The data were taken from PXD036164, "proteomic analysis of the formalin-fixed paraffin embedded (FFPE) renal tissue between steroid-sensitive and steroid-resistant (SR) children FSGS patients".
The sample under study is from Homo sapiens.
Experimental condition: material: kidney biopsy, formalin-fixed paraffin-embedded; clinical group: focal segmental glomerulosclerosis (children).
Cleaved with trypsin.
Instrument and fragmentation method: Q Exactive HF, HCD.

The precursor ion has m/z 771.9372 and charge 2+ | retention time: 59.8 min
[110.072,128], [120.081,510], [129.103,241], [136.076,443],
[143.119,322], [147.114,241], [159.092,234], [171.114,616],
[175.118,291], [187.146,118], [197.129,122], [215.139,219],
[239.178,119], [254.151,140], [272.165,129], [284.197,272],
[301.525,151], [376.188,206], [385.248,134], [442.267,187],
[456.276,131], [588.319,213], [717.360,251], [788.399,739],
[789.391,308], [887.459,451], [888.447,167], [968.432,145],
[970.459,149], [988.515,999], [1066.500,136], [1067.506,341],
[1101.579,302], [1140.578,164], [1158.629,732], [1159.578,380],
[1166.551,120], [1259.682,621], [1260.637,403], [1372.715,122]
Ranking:
  AVLTGLVEVGEVSNR: 0.99
Formula: C66H115N19O23; Precursor mass error: +12.0 ppm; Bond coverage: 7 of 14; Source protein: Lipopolysaccharide-responsive and beige-like anchor protein (LRBA, P50851); Measured neutral mass: 1541.860 Da; Order not shown by the fragments: A1-V2, V7-V12, S13-N14
Ion assignments:
143.12,a2
171.11,b2
175.12,y1
187.15,LT-CO internal
197.13,LT-H2O internal
215.14,LT internal
284.20,b3
376.19,y3
385.25,b4
442.27,b5
988.52,y9
1101.58,y10
1140.58,y11-H2O
1158.63,y11
1259.68,y12